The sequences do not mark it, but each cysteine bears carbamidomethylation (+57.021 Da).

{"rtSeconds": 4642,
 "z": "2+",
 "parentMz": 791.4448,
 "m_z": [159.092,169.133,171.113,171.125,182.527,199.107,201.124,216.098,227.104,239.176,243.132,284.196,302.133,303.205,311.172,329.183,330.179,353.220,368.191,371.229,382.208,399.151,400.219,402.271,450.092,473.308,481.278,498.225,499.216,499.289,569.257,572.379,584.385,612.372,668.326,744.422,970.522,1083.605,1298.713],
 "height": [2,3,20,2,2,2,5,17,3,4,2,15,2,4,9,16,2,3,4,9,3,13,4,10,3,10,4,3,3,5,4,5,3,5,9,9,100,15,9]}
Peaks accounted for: 303.21 y3 +GVK | 402.27 y4 +V | 473.31 y5 +A | 572.38 y6 +V | 744.42 y8 +GD | 970.52 y10 +PE | 1083.61 y11 +L | 171.11 b2 +AV | 284.20 b3 +L | 371.23 b4 +S | 499.29 b5 +Q | 612.37 b6 +L | 353.22 b4-H2O | 481.28 b5-H2O | 199.11 int(PE-CO) | 201.12 int(LS) | 216.10 int(SQ) | 227.10 int(PE) | 311.17 int(LSQ-H2O) | 329.18 int(LSQ) | 399.15 int(PEGD) | 569.26 int(PEGDVA)
Assignment: AVLSQLPEGDVAVGVK (99%)
Elemental formula: C70H120N18O23 | Monoisotopic mass: 1580.8774 Da | Error: -1.5 ppm | Intensity explained: 83% | Bonds covered: 10 of 15 | Source protein: PDZ domain-containing protein (THAPSDRAFT_21595, B8BWS4) | Residues: 542-557 | Precursor neutral mass: 1580.875 Da | Order not fixed by the main ion series: A1-V2, P7-E8, G9-D10, G14-K16

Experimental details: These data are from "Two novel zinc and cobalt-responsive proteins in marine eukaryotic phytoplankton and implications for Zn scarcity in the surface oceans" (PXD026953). Experimental condition: organism: Thalassiosira pseudonana; strain: CCMP1335; material: whole cells; treatment: cobalt added (no zinc); time: log phase; medium: EDTA-buffered trace metal seawater medium. The proteins underwent trypsin digestion. For these measurements the instrument was Q Exactive.